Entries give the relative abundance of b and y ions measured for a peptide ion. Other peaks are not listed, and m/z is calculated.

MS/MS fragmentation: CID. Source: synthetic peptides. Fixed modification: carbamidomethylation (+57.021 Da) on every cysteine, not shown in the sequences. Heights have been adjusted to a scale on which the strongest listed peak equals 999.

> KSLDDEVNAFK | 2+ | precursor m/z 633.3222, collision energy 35
mass=1137.542 | rel=999 | annotation=y10
mass=1119.532 | rel=345 | annotation=b10
mass=1050.510 | rel=378 | annotation=y9
mass=972.463 | rel=283 | annotation=b9
mass=937.426 | rel=325 | annotation=y8
mass=901.426 | rel=96 | annotation=b8
mass=822.399 | rel=467 | annotation=y7
mass=787.383 | rel=91 | annotation=b7
mass=707.372 | rel=343 | annotation=y6
mass=688.315 | rel=73 | annotation=b6
mass=578.330 | rel=144 | annotation=y5
mass=560.269 | rel=50 | annotation=b10 2+
mass=559.272 | rel=170 | annotation=b5
mass=525.759 | rel=14 | annotation=y9 2+
mass=486.735 | rel=28 | annotation=b9 2+
mass=479.261 | rel=120 | annotation=y4
mass=469.217 | rel=7 | annotation=y8 2+
mass=451.217 | rel=21 | annotation=b8 2+
mass=444.245 | rel=217 | annotation=b4
mass=394.195 | rel=3 | annotation=b7 2+
mass=365.218 | rel=68 | annotation=y3
mass=354.190 | rel=2 | annotation=y6 2+
mass=329.218 | rel=28 | annotation=b3
mass=294.181 | rel=129 | annotation=y2
mass=289.668 | rel=1 | annotation=y5 2+
mass=280.140 | rel=1 | annotation=b5 2+
mass=216.134 | rel=22 | annotation=b2

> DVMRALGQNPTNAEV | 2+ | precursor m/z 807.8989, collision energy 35
mass=1400.695 | rel=3 | annotation=y13
mass=1368.669 | rel=95 | annotation=b13
mass=1297.632 | rel=137 | annotation=b12
mass=1269.655 | rel=12 | annotation=y12
mass=1183.589 | rel=96 | annotation=b11
mass=1113.553 | rel=36 | annotation=y11
mass=1082.541 | rel=17 | annotation=b10
mass=1042.516 | rel=72 | annotation=y10
mass=985.488 | rel=679 | annotation=b9
mass=929.432 | rel=340 | annotation=y9
mass=872.411 | rel=210 | annotation=y8
mass=871.445 | rel=504 | annotation=b8
mass=749.359 | rel=999 | annotation=b14 2+
mass=744.352 | rel=384 | annotation=y7
mass=743.387 | rel=115 | annotation=b7
mass=700.851 | rel=107 | annotation=y13 2+
mass=686.365 | rel=561 | annotation=b6
mass=684.838 | rel=609 | annotation=b13 2+
mass=649.320 | rel=76 | annotation=b12 2+
mass=635.331 | rel=21 | annotation=y12 2+
mass=630.309 | rel=467 | annotation=y6
mass=592.298 | rel=20 | annotation=b11 2+
mass=573.281 | rel=96 | annotation=b5
mass=533.257 | rel=8 | annotation=y5
mass=502.244 | rel=37 | annotation=b4
mass=493.248 | rel=2 | annotation=b9 2+
mass=436.226 | rel=4 | annotation=b8 2+
mass=432.209 | rel=22 | annotation=y4
mass=372.197 | rel=4 | annotation=b7 2+
mass=346.143 | rel=4 | annotation=b3
mass=318.166 | rel=35 | annotation=y3
mass=247.129 | rel=9 | annotation=y2

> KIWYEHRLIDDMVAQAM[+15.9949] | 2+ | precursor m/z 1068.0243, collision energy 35
mass=1969.995 | rel=6 | annotation=b16
mass=1898.958 | rel=25 | annotation=b15
mass=1893.862 | rel=5 | annotation=y15
mass=1770.900 | rel=115 | annotation=b14
mass=1707.783 | rel=30 | annotation=y14
mass=1699.862 | rel=245 | annotation=b13
mass=1600.794 | rel=71 | annotation=b12
mass=1544.720 | rel=25 | annotation=y13
mass=1469.754 | rel=344 | annotation=b11
mass=1415.677 | rel=152 | annotation=y12
mass=1354.727 | rel=420 | annotation=b10
mass=1278.618 | rel=62 | annotation=y11
mass=1239.700 | rel=236 | annotation=b9
mass=1126.616 | rel=52 | annotation=b8
mass=1122.517 | rel=30 | annotation=y10
mass=1013.532 | rel=86 | annotation=b7
mass=1009.433 | rel=45 | annotation=y9
mass=985.501 | rel=999 | annotation=b16 2+
mass=949.983 | rel=823 | annotation=b15 2+
mass=947.435 | rel=130 | annotation=y15 2+
mass=896.349 | rel=84 | annotation=y8
mass=885.953 | rel=322 | annotation=b14 2+
mass=857.430 | rel=109 | annotation=b6
mass=854.395 | rel=25 | annotation=y14 2+
mass=850.435 | rel=229 | annotation=b13 2+
mass=800.901 | rel=92 | annotation=b12 2+
mass=781.322 | rel=58 | annotation=y7
mass=735.380 | rel=69 | annotation=b11 2+
mass=720.372 | rel=83 | annotation=b5
mass=708.342 | rel=37 | annotation=y12 2+
mass=677.867 | rel=55 | annotation=b10 2+
mass=666.295 | rel=83 | annotation=y6
mass=620.353 | rel=14 | annotation=b9 2+
mass=591.329 | rel=29 | annotation=b4
mass=535.254 | rel=57 | annotation=y5
mass=436.186 | rel=90 | annotation=y4
mass=428.266 | rel=14 | annotation=b3
mass=365.149 | rel=30 | annotation=y3

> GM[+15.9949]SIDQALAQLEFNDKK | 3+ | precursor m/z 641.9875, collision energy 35
mass=1519.775 | rel=1 | annotation=y13
mass=1420.678 | rel=1 | annotation=b13
mass=1276.690 | rel=1 | annotation=y11
mass=1273.609 | rel=2 | annotation=b12
mass=1205.652 | rel=1 | annotation=y10
mass=1144.567 | rel=1 | annotation=b11
mass=1092.568 | rel=3 | annotation=y9
mass=1031.483 | rel=4 | annotation=b10
mass=1021.531 | rel=3 | annotation=y8
mass=933.967 | rel=1 | annotation=y16 2+
mass=903.424 | rel=2 | annotation=b9
mass=893.473 | rel=10 | annotation=y7
mass=889.425 | rel=4 | annotation=b16 2+
mass=860.449 | rel=999 | annotation=y15 2+
mass=832.387 | rel=6 | annotation=b8
mass=816.933 | rel=337 | annotation=y14 2+
mass=780.389 | rel=11 | annotation=y6
mass=760.391 | rel=374 | annotation=y13 2+
mass=719.303 | rel=3 | annotation=b7
mass=702.878 | rel=55 | annotation=y12 2+
mass=651.346 | rel=7 | annotation=y5
mass=648.266 | rel=1 | annotation=b6
mass=603.330 | rel=30 | annotation=y10 2+
mass=546.788 | rel=20 | annotation=y9 2+
mass=520.207 | rel=4 | annotation=b5
mass=511.269 | rel=5 | annotation=y8 2+
mass=504.278 | rel=3 | annotation=y4
mass=447.240 | rel=2 | annotation=y7 2+
mass=405.180 | rel=8 | annotation=b4
mass=390.698 | rel=2 | annotation=y6 2+
mass=390.235 | rel=2 | annotation=y3
mass=326.177 | rel=3 | annotation=y5 2+
mass=292.096 | rel=19 | annotation=b3
mass=275.208 | rel=24 | annotation=y2
mass=252.642 | rel=1 | annotation=y4 2+
mass=205.064 | rel=43 | annotation=b2

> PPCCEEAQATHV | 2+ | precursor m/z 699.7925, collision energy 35
mass=1301.525 | rel=23 | annotation=y11
mass=1204.472 | rel=53 | annotation=y10
mass=1144.440 | rel=644 | annotation=b10
mass=1044.442 | rel=217 | annotation=y9
mass=1043.392 | rel=307 | annotation=b9
mass=972.355 | rel=240 | annotation=b8
mass=884.411 | rel=60 | annotation=y8
mass=844.296 | rel=160 | annotation=b7
mass=773.259 | rel=200 | annotation=b6
mass=755.368 | rel=77 | annotation=y7
mass=651.266 | rel=694 | annotation=y11 2+
mass=644.217 | rel=133 | annotation=b5
mass=641.253 | rel=999 | annotation=b11 2+
mass=626.326 | rel=144 | annotation=y6
mass=602.740 | rel=114 | annotation=y10 2+
mass=555.289 | rel=69 | annotation=y5
mass=522.724 | rel=36 | annotation=y9 2+
mass=515.174 | rel=33 | annotation=b4
mass=442.709 | rel=4 | annotation=y8 2+
mass=427.230 | rel=119 | annotation=y4
mass=378.188 | rel=4 | annotation=y7 2+
mass=356.193 | rel=145 | annotation=y3
mass=355.143 | rel=36 | annotation=b3
mass=255.145 | rel=343 | annotation=y2
mass=195.113 | rel=1 | annotation=b2

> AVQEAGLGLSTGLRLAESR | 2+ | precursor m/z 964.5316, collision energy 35
mass=1757.950 | rel=2 | annotation=y17
mass=1753.944 | rel=86 | annotation=b18
mass=1666.912 | rel=645 | annotation=b17
mass=1629.892 | rel=15 | annotation=y16
mass=1537.870 | rel=72 | annotation=b16
mass=1500.849 | rel=18 | annotation=y15
mass=1466.833 | rel=56 | annotation=b15
mass=1429.812 | rel=34 | annotation=y14
mass=1372.791 | rel=34 | annotation=y13
mass=1353.749 | rel=124 | annotation=b14
mass=1259.707 | rel=47 | annotation=y12
mass=1202.685 | rel=41 | annotation=y11
mass=1197.647 | rel=48 | annotation=b13
mass=1089.601 | rel=68 | annotation=y10
mass=1084.563 | rel=27 | annotation=b12
mass=1027.542 | rel=18 | annotation=b11
mass=1002.569 | rel=38 | annotation=y9
mass=929.013 | rel=128 | annotation=y18 2+
mass=926.494 | rel=63 | annotation=b10
mass=901.521 | rel=174 | annotation=y8
mass=879.479 | rel=152 | annotation=y17 2+
mass=877.476 | rel=89 | annotation=b18 2+
mass=844.500 | rel=73 | annotation=y7
mass=839.462 | rel=62 | annotation=b9
mass=815.450 | rel=104 | annotation=y16 2+
mass=769.438 | rel=21 | annotation=b16 2+
mass=750.928 | rel=999 | annotation=y15 2+
mass=733.920 | rel=28 | annotation=b15 2+
mass=731.416 | rel=54 | annotation=y6
mass=726.378 | rel=58 | annotation=b8
mass=715.410 | rel=88 | annotation=y14 2+
mass=677.378 | rel=20 | annotation=b14 2+
mass=669.357 | rel=41 | annotation=b7
mass=630.357 | rel=66 | annotation=y12 2+
mass=601.846 | rel=23 | annotation=y11 2+
mass=575.315 | rel=143 | annotation=y5
mass=556.273 | rel=56 | annotation=b6
mass=545.304 | rel=41 | annotation=y10 2+
mass=501.788 | rel=35 | annotation=y9 2+
mass=499.251 | rel=40 | annotation=b5
mass=462.231 | rel=46 | annotation=y4
mass=428.214 | rel=61 | annotation=b4
mass=391.194 | rel=64 | annotation=y3
mass=299.171 | rel=30 | annotation=b3

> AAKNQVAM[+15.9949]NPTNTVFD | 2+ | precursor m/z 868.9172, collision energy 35
mass=1594.753 | rel=1 | annotation=y14
mass=1466.658 | rel=59 | annotation=y13
mass=1456.721 | rel=96 | annotation=b14
mass=1357.653 | rel=94 | annotation=b13
mass=1352.615 | rel=18 | annotation=y12
mass=1256.605 | rel=166 | annotation=b12
mass=1224.557 | rel=101 | annotation=y11
mass=1142.562 | rel=125 | annotation=b11
mass=1125.488 | rel=563 | annotation=y10
mass=1054.451 | rel=132 | annotation=y9
mass=1041.515 | rel=34 | annotation=b10
mass=944.462 | rel=583 | annotation=b9
mass=907.416 | rel=264 | annotation=y8
mass=833.399 | rel=27 | annotation=y15 2+
mass=830.419 | rel=389 | annotation=b8
mass=802.398 | rel=741 | annotation=b15 2+
mass=797.880 | rel=46 | annotation=y14 2+
mass=793.373 | rel=999 | annotation=y7
mass=728.864 | rel=727 | annotation=b14 2+
mass=683.383 | rel=185 | annotation=b7
mass=679.330 | rel=233 | annotation=b13 2+
mass=628.806 | rel=42 | annotation=b12 2+
mass=612.346 | rel=499 | annotation=b6
mass=595.272 | rel=161 | annotation=y5
mass=571.785 | rel=10 | annotation=b11 2+
mass=521.261 | rel=5 | annotation=b10 2+
mass=513.278 | rel=150 | annotation=b5
mass=481.229 | rel=42 | annotation=y4
mass=385.219 | rel=25 | annotation=b4
mass=380.182 | rel=25 | annotation=y3
mass=281.113 | rel=68 | annotation=y2
mass=271.176 | rel=14 | annotation=b3

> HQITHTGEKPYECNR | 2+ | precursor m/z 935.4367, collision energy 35
mass=1695.754 | rel=58 | annotation=b14
mass=1604.749 | rel=272 | annotation=y13
mass=1491.665 | rel=178 | annotation=y12
mass=1421.681 | rel=105 | annotation=b12
mass=1390.617 | rel=302 | annotation=y11
mass=1292.638 | rel=76 | annotation=b11
mass=1253.558 | rel=423 | annotation=y10
mass=1152.510 | rel=330 | annotation=y9
mass=1129.575 | rel=27 | annotation=b10
mass=1095.489 | rel=63 | annotation=y8
mass=1032.522 | rel=358 | annotation=b9
mass=966.446 | rel=486 | annotation=y7
mass=904.427 | rel=485 | annotation=b8
mass=866.907 | rel=155 | annotation=y14 2+
mass=838.351 | rel=999 | annotation=y6
mass=802.878 | rel=207 | annotation=y13 2+
mass=775.385 | rel=63 | annotation=b7
mass=746.336 | rel=69 | annotation=y12 2+
mass=741.298 | rel=138 | annotation=y5
mass=718.363 | rel=74 | annotation=b6
mass=711.344 | rel=17 | annotation=b12 2+
mass=695.812 | rel=78 | annotation=y11 2+
mass=617.315 | rel=92 | annotation=b5
mass=578.235 | rel=58 | annotation=y4
mass=480.257 | rel=20 | annotation=b4
mass=449.193 | rel=94 | annotation=y3
mass=379.209 | rel=92 | annotation=b3
mass=266.125 | rel=56 | annotation=b2

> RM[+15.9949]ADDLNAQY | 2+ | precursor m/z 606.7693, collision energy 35
mass=1056.430 | rel=1 | annotation=y9
mass=1031.458 | rel=119 | annotation=b9
mass=909.395 | rel=6 | annotation=y8
mass=903.399 | rel=482 | annotation=b8
mass=838.358 | rel=4 | annotation=y7
mass=832.362 | rel=456 | annotation=b7
mass=723.331 | rel=9 | annotation=y6
mass=718.319 | rel=276 | annotation=b6
mass=605.235 | rel=1 | annotation=b5
mass=516.232 | rel=999 | annotation=b9 2+
mass=495.220 | rel=51 | annotation=y4
mass=490.208 | rel=48 | annotation=b4
mass=452.203 | rel=860 | annotation=b8 2+
mass=416.685 | rel=271 | annotation=b7 2+
mass=381.177 | rel=67 | annotation=y3
mass=375.181 | rel=19 | annotation=b3
mass=359.663 | rel=29 | annotation=b6 2+
mass=310.140 | rel=175 | annotation=y2
mass=304.144 | rel=12 | annotation=b2
mass=303.121 | rel=1 | annotation=b5 2+
mass=182.081 | rel=26 | annotation=y1

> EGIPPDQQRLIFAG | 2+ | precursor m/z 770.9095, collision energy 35
mass=1394.743 | rel=1 | annotation=b12
mass=1354.748 | rel=1 | annotation=y12
mass=1247.674 | rel=35 | annotation=b11
mass=1241.664 | rel=33 | annotation=y11
mass=1144.611 | rel=13 | annotation=y10
mass=1134.590 | rel=9 | annotation=b10
mass=1047.558 | rel=2 | annotation=y9
mass=1021.506 | rel=5 | annotation=b9
mass=932.531 | rel=13 | annotation=y8
mass=865.405 | rel=4 | annotation=b8
mass=804.473 | rel=8 | annotation=y7
mass=737.346 | rel=3 | annotation=b7
mass=733.394 | rel=205 | annotation=b13 2+
mass=706.388 | rel=10 | annotation=y13 2+
mass=697.875 | rel=144 | annotation=b12 2+
mass=677.878 | rel=22 | annotation=y12 2+
mass=676.414 | rel=38 | annotation=y6
mass=624.341 | rel=77 | annotation=b11 2+
mass=621.336 | rel=999 | annotation=y11 2+
mass=609.288 | rel=5 | annotation=b6
mass=567.799 | rel=15 | annotation=b10 2+
mass=524.283 | rel=2 | annotation=y9 2+
mass=520.313 | rel=3 | annotation=y5
mass=511.257 | rel=1 | annotation=b9 2+
mass=494.261 | rel=1 | annotation=b5
mass=407.229 | rel=3 | annotation=y4
mass=397.208 | rel=2 | annotation=b4
mass=300.155 | rel=5 | annotation=b3
mass=294.145 | rel=18 | annotation=y3

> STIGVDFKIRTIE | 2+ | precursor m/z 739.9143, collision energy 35
mass=1391.789 | rel=1 | annotation=y12
mass=1331.768 | rel=6 | annotation=b12
mass=1290.742 | rel=60 | annotation=y11
mass=1218.684 | rel=26 | annotation=b11
mass=1177.658 | rel=420 | annotation=y10
mass=1120.636 | rel=123 | annotation=y9
mass=1117.636 | rel=95 | annotation=b10
mass=1021.568 | rel=999 | annotation=y8
mass=961.535 | rel=266 | annotation=b9
mass=906.541 | rel=796 | annotation=y7
mass=848.451 | rel=56 | annotation=b8
mass=759.472 | rel=441 | annotation=y6
mass=720.356 | rel=46 | annotation=b7
mass=696.398 | rel=78 | annotation=y12 2+
mass=666.388 | rel=395 | annotation=b12 2+
mass=645.874 | rel=560 | annotation=y11 2+
mass=631.377 | rel=513 | annotation=y5
mass=609.846 | rel=228 | annotation=b11 2+
mass=589.332 | rel=561 | annotation=y10 2+
mass=573.288 | rel=138 | annotation=b6
mass=560.822 | rel=96 | annotation=y9 2+
mass=559.322 | rel=197 | annotation=b10 2+
mass=518.293 | rel=506 | annotation=y4
mass=511.287 | rel=65 | annotation=y8 2+
mass=481.271 | rel=1 | annotation=b9 2+
mass=458.261 | rel=90 | annotation=b5
mass=453.774 | rel=60 | annotation=y7 2+
mass=380.240 | rel=16 | annotation=y6 2+
mass=362.192 | rel=16 | annotation=y3
mass=359.193 | rel=107 | annotation=b4
mass=302.171 | rel=14 | annotation=b3
mass=261.145 | rel=8 | annotation=y2

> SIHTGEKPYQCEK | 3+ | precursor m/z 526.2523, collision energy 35
mass=1239.567 | rel=1 | annotation=y10
mass=1141.564 | rel=1 | annotation=b10
mass=1138.520 | rel=10 | annotation=y9
mass=1081.498 | rel=1 | annotation=y8
mass=1013.505 | rel=1 | annotation=b9
mass=952.456 | rel=8 | annotation=y7
mass=850.442 | rel=1 | annotation=b8
mass=824.361 | rel=220 | annotation=y6
mass=753.389 | rel=75 | annotation=b7
mass=745.359 | rel=3 | annotation=y12 2+
mass=727.308 | rel=49 | annotation=y5
mass=715.822 | rel=82 | annotation=b12 2+
mass=688.817 | rel=999 | annotation=y11 2+
mass=651.301 | rel=16 | annotation=b11 2+
mass=625.294 | rel=127 | annotation=b6
mass=620.287 | rel=992 | annotation=y10 2+
mass=571.285 | rel=13 | annotation=b10 2+
mass=569.763 | rel=245 | annotation=y9 2+
mass=564.245 | rel=43 | annotation=y4
mass=541.253 | rel=11 | annotation=y8 2+
mass=507.256 | rel=35 | annotation=b9 2+
mass=496.251 | rel=40 | annotation=b5
mass=476.731 | rel=24 | annotation=y7 2+
mass=439.230 | rel=84 | annotation=b4
mass=436.186 | rel=25 | annotation=y3
mass=377.198 | rel=22 | annotation=b7 2+
mass=364.158 | rel=4 | annotation=y5 2+
mass=338.182 | rel=131 | annotation=b3
mass=313.151 | rel=1 | annotation=b6 2+
mass=276.155 | rel=7 | annotation=y2
mass=248.629 | rel=1 | annotation=b5 2+
mass=220.119 | rel=2 | annotation=b4 2+
mass=201.123 | rel=42 | annotation=b2
mass=147.113 | rel=1 | annotation=y1

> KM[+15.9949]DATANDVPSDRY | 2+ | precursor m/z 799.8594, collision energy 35
mass=1470.617 | rel=70 | annotation=y13
mass=1417.638 | rel=3 | annotation=b13
mass=1323.581 | rel=145 | annotation=y12
mass=1261.536 | rel=91 | annotation=b12
mass=1208.554 | rel=177 | annotation=y11
mass=1146.510 | rel=4 | annotation=b11
mass=1137.517 | rel=152 | annotation=y10
mass=1059.478 | rel=7 | annotation=b10
mass=1036.469 | rel=177 | annotation=y9
mass=965.432 | rel=152 | annotation=y8
mass=962.425 | rel=299 | annotation=b9
mass=863.356 | rel=394 | annotation=b8
mass=851.389 | rel=90 | annotation=y7
mass=748.329 | rel=26 | annotation=b7
mass=736.362 | rel=857 | annotation=y6
mass=735.812 | rel=50 | annotation=y13 2+
mass=709.322 | rel=41 | annotation=b13 2+
mass=662.294 | rel=4 | annotation=y12 2+
mass=637.294 | rel=999 | annotation=y5
mass=634.286 | rel=27 | annotation=b6
mass=631.272 | rel=4 | annotation=b12 2+
mass=569.262 | rel=1 | annotation=y10 2+
mass=563.249 | rel=19 | annotation=b5
mass=540.241 | rel=34 | annotation=y4
mass=530.242 | rel=2 | annotation=b10 2+
mass=483.220 | rel=3 | annotation=y8 2+
mass=462.202 | rel=19 | annotation=b4
mass=453.209 | rel=12 | annotation=y3
mass=432.182 | rel=1 | annotation=b8 2+
mass=426.198 | rel=2 | annotation=y7 2+
mass=391.165 | rel=39 | annotation=b3
mass=338.182 | rel=144 | annotation=y2
mass=276.138 | rel=15 | annotation=b2